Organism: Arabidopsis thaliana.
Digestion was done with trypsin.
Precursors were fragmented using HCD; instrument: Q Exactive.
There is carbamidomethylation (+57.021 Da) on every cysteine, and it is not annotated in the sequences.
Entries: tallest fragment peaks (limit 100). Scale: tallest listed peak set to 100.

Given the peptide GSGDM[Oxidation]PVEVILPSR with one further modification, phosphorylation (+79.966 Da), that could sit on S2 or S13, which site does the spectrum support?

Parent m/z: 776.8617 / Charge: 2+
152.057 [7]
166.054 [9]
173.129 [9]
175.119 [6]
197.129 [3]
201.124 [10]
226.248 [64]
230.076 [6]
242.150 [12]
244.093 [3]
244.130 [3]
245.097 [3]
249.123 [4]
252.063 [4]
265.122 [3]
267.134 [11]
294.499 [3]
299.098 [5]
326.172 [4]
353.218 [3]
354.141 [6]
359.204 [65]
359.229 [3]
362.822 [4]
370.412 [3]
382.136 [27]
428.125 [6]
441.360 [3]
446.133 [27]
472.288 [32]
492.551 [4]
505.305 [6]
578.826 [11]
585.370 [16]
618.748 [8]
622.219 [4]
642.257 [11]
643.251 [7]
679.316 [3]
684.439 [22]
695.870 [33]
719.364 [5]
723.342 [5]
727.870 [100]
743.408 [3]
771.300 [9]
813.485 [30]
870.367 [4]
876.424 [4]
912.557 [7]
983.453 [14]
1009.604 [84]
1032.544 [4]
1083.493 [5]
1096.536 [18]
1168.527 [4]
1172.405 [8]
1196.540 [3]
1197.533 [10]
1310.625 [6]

The modification is assigned to S2: GS[Phospho]GDM[Oxidation]PVEVILPSR. Fits S2, not S13: y3 at 359.204, y4 at 472.288 and y9 at 1009.604.

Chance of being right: 0.99
Peak identities:
- 175.119: y1
- 197.129: int(PV)
- 245.097: int(M[Oxidation]P)
- 299.098: b4-H3PO4
- 326.172: int(PVE)
- 359.204: y3
- 446.133: b5-H3PO4
- 472.288: y4
- 505.305: y9(2+)
- 578.826: y10(2+)
- 585.370: y5
- 642.257: b7-H3PO4
- 684.439: y6
- 727.870: prec-H3PO4(2+)
- 771.300: b8-H3PO4
- 813.485: y7
- 870.367: b9-H3PO4
- 912.557: y8
- 983.453: b10-H3PO4
- 1009.604: y9
- 1096.536: b11-H3PO4